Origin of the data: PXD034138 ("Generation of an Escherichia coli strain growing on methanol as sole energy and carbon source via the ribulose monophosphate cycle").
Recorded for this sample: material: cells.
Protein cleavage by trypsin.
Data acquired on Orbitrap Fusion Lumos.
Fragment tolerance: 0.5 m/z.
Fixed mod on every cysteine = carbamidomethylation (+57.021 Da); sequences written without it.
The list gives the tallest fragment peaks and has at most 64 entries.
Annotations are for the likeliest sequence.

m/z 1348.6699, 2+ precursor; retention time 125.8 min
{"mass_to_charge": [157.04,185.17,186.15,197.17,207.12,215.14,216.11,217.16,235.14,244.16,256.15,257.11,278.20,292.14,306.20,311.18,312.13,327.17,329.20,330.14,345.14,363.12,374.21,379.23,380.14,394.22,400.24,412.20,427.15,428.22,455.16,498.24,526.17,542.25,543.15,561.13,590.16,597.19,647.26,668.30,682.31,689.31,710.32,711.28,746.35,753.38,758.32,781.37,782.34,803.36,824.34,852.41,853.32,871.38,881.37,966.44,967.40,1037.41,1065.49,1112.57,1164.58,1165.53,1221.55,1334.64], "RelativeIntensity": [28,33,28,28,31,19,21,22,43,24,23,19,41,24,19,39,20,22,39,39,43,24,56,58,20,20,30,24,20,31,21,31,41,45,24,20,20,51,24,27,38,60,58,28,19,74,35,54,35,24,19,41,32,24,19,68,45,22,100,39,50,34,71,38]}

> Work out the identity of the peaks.
1065.49 b11 | 753.38 a8 | 1221.55 b13 or y22++ | 966.44 b10 | 689.31 y5 | 710.32 b7 | 379.23 y3 | 781.37 b8 | 1164.58 b12 | 967.40 b10 isotope | 542.25 y4 | 852.41 b9 | 278.20 y2 | 1334.64 b14 | 682.31 a7 | 782.34 b8 isotope | 1165.53 b12 isotope | 185.17 b2 | 711.28 b7 isotope | 157.04 a2 | 256.15 b3 | 380.14 y3 isotope | 824.34 a9

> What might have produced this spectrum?
IAAYGPHAANVVGLTDQTDLFYTMK
Match probability: 0.99

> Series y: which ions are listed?
y2, y3, y4 and y5.

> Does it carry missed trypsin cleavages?
No missed cleavages.

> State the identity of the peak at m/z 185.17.
Ion b2 is the peak at m/z 185.17: the first 2 residues (IA), charge 1+.